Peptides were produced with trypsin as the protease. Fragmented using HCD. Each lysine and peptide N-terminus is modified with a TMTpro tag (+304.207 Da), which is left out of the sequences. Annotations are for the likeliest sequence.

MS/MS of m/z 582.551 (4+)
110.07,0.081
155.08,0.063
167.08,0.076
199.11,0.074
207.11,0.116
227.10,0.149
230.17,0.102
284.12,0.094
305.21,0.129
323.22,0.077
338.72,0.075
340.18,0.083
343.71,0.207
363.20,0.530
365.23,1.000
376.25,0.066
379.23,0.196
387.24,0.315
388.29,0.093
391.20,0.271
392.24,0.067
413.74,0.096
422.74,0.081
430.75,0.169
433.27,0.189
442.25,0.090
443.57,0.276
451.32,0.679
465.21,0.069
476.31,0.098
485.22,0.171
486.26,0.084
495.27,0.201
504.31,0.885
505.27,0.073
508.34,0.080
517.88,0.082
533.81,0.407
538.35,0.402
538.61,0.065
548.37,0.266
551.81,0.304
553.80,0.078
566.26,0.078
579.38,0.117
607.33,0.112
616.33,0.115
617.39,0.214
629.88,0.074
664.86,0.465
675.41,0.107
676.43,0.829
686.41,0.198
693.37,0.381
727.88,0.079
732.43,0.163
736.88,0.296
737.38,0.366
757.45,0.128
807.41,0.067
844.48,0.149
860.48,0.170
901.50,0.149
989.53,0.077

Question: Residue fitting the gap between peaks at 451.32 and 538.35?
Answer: Delta = 87.03; match: serine (S) (residue mass 87.03).

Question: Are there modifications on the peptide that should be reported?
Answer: Yes. Modification(s): phosphorylation on S5.

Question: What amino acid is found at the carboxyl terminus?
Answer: K (lysine).

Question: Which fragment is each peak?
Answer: {"451.32": "y1 +K", "538.35": "y2 +S", "675.41": "y3 +H", "732.43": "y4 +G", "860.48": "y6 +GA", "430.75": "y6²⁺", "989.53": "y7 +E", "495.27": "y7²⁺", "551.81": "y8²⁺ +L", "616.33": "y9²⁺ +E", "664.86": "y10²⁺ +P", "443.57": "y10³⁺", "693.37": "y11²⁺ +G", "736.88": "y12²⁺ +S", "376.25": "b1 +A", "433.27": "b2 +G", "504.31": "b3 +A", "617.39": "b4 +I", "486.26": "y7-H2O²⁺", "607.33": "y9-H2O²⁺", "727.88": "y12-H2O²⁺", "686.41": "b5-H3PO4", "757.45": "b6-H3PO4", "844.48": "b7-H3PO4", "901.50": "b8-H3PO4", "476.31": "a3", "155.08": "internal GP", "199.11": "internal PE-CO", "227.10": "internal PE", "284.12": "internal GPE", "340.18": "internal PEL", "110.07": "immonium H", "305.21": "whole tag", "737.38": "y12²⁺ iso1"}

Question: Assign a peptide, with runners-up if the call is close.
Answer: AGAIS[Phospho]ASGPELEGAGHSK (confidence 99%)

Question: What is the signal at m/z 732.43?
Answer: For m/z 732.43, the assignment is y4: the last 4 residues (GHSK), charge 1+.

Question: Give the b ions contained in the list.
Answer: b1, b2, b3 and b4.

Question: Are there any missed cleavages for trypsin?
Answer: None present.

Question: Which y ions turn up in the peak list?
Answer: y1, y2, y3, y4, y6, y7, y8, y9, y10, y11 and y12.